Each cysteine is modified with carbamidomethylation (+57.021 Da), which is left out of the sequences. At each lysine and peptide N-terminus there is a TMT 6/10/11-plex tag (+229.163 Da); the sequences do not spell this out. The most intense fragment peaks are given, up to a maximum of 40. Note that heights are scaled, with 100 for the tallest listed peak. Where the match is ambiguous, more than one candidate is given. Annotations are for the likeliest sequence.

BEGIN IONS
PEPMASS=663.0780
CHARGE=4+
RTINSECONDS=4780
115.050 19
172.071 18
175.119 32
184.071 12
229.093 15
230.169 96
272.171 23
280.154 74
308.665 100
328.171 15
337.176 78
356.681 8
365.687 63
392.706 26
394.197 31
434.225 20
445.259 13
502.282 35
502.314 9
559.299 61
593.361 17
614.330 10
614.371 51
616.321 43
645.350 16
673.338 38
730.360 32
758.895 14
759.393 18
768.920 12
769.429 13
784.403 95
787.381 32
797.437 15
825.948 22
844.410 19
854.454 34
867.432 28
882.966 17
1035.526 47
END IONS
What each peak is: y1 at 175.119 | y4(2+) at 280.154 | y6 at 784.403 | y6(2+) at 392.706 | b3 at 445.259 | b4 at 502.282 | b5 at 559.299 | b6 at 616.321 | b7 at 673.338 | b8 at 730.360 | b9 at 787.381 | b10 at 844.410 | b16(2+) at 758.895 | y7-H3PO4 at 867.432 | y7-H3PO4(2+) at 434.225 | y9-H3PO4 at 1035.526 | y12-H3PO4(2+) at 768.920 | y13-H3PO4(2+) at 797.437 | y14-H3PO4(2+) at 825.948 | y15-H3PO4(2+) at 854.454 | y16-H3PO4(2+) at 882.966 | a7 at 645.350 | a9 at 759.393 | int(GG) at 115.050 | int(GGG) at 172.071 | int(GGGG) at 229.093 | int(GSK) at 502.314 | tag ion at 230.169 | y12-H3PO4(2+) isotope at 769.429
Hits:
* TGGGGGGGGGGGGGSKPAT(ph)PQQQQR (near certain, 99%)
Chemical formula: C98[13C]8H176N35[15N]2O40P; Theoretical neutral mass: 2648.2822 Da; Precursor mass error: +0.3 ppm; Share of listed intensity explained: 69%; Bond coverage: 12 of 24; Organism: Chlamydomonas reinhardtii; Measured neutral mass: 2648.283 Da; Residues the ladder does not order: T1-G3, G11-K16, P17-T19, P20-Q21

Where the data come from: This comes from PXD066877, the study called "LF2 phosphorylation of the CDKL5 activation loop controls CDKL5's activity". The sample originates from Chlamydomonas reinhardtii. Cleaved with trypsin. Peptides were fragmented with HCD.